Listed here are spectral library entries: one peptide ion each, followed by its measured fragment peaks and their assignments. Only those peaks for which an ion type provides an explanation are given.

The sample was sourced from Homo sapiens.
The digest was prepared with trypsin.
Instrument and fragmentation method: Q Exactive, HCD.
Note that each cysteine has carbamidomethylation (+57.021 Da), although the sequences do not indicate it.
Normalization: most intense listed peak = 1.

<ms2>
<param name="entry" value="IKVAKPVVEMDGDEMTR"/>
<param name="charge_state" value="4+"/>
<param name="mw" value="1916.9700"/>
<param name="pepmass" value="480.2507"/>
<peak_list>
  <p productMz="102.06" rel="0.411" annotation="E immonium"/>
  <p productMz="104.05" rel="0.359" annotation="M immonium"/>
  <p productMz="145.06" rel="0.055" annotation="int(DG-CO)"/>
  <p productMz="158.09" rel="0.089" annotation="y1-NH3"/>
  <p productMz="169.13" rel="0.118" annotation="int(PV-CO)"/>
  <p productMz="173.06" rel="0.116" annotation="int(DG)"/>
  <p productMz="175.12" rel="0.527" annotation="y1"/>
  <p productMz="197.13" rel="0.134" annotation="int(PV)"/>
  <p productMz="201.12" rel="0.087" annotation="int(VE-CO)"/>
  <p productMz="229.12" rel="0.089" annotation="int(VE)"/>
  <p productMz="233.10" rel="0.072" annotation="int(MT)"/>
  <p productMz="242.19" rel="0.247" annotation="b2"/>
  <p productMz="245.08" rel="0.089" annotation="int(DE)"/>
  <p productMz="258.16" rel="0.060" annotation="y2-H2O"/>
  <p productMz="259.14" rel="0.157" annotation="y2-NH3"/>
  <p productMz="276.17" rel="0.948" annotation="y2"/>
  <p productMz="296.20" rel="0.093" annotation="int(PVV)"/>
  <p productMz="341.25" rel="0.115" annotation="b3"/>
  <p productMz="407.21" rel="1.000" annotation="y3"/>
  <p productMz="412.29" rel="0.055" annotation="b4"/>
  <p productMz="425.24" rel="0.096" annotation="int(PVVE)"/>
  <p productMz="482.81" rel="0.129" annotation="b9 2+"/>
  <p productMz="518.24" rel="0.335" annotation="y4-H2O"/>
  <p productMz="536.25" rel="0.550" annotation="y4"/>
  <p productMz="540.39" rel="0.081" annotation="b5"/>
  <p productMz="651.28" rel="0.129" annotation="y5"/>
  <p productMz="671.31" rel="0.076" annotation="int(PVVEMD)"/>
  <p productMz="708.30" rel="0.110" annotation="y6"/>
  <p productMz="736.51" rel="0.064" annotation="b7"/>
  <p productMz="823.32" rel="0.059" annotation="y7"/>
  <p productMz="835.58" rel="0.081" annotation="b8"/>
  <p productMz="964.62" rel="0.145" annotation="b9"/>
</peak_list>
</ms2>
Match confidence: secure

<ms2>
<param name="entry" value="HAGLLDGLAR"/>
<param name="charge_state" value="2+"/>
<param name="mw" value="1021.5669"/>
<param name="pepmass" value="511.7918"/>
<peak_list>
  <p productMz="110.07" rel="1.000" annotation="H immonium"/>
  <p productMz="112.09" rel="0.019" annotation="R-NH3 immonium"/>
  <p productMz="143.12" rel="0.022" annotation="int(GL-CO)"/>
  <p productMz="158.09" rel="0.047" annotation="y1-NH3"/>
  <p productMz="171.11" rel="0.021" annotation="int(GL)"/>
  <p productMz="175.12" rel="0.217" annotation="y1"/>
  <p productMz="181.11" rel="0.366" annotation="a2"/>
  <p productMz="209.10" rel="0.625" annotation="b2"/>
  <p productMz="229.13" rel="0.034" annotation="y2-NH3"/>
  <p productMz="242.15" rel="0.026" annotation="int(AGL)"/>
  <p productMz="248.11" rel="0.071" annotation="b3-H2O"/>
  <p productMz="266.12" rel="0.068" annotation="b3"/>
  <p productMz="286.14" rel="0.018" annotation="int(LDG)"/>
  <p productMz="351.21" rel="0.049" annotation="a4"/>
  <p productMz="379.21" rel="0.061" annotation="b4"/>
  <p productMz="399.23" rel="0.019" annotation="y4-NH3"/>
  <p productMz="416.26" rel="0.430" annotation="y4"/>
  <p productMz="492.29" rel="0.021" annotation="b5"/>
  <p productMz="502.78" rel="0.101" annotation="precursor-H2O 2+"/>
  <p productMz="531.29" rel="0.076" annotation="y5"/>
  <p productMz="607.32" rel="0.032" annotation="b6"/>
  <p productMz="644.37" rel="0.141" annotation="y6"/>
  <p productMz="664.34" rel="0.032" annotation="b7"/>
  <p productMz="757.45" rel="0.076" annotation="y7"/>
  <p productMz="777.42" rel="0.020" annotation="b8"/>
  <p productMz="814.48" rel="0.854" annotation="y8"/>
  <p productMz="885.51" rel="0.699" annotation="y9"/>
</peak_list>
</ms2>
Match confidence: secure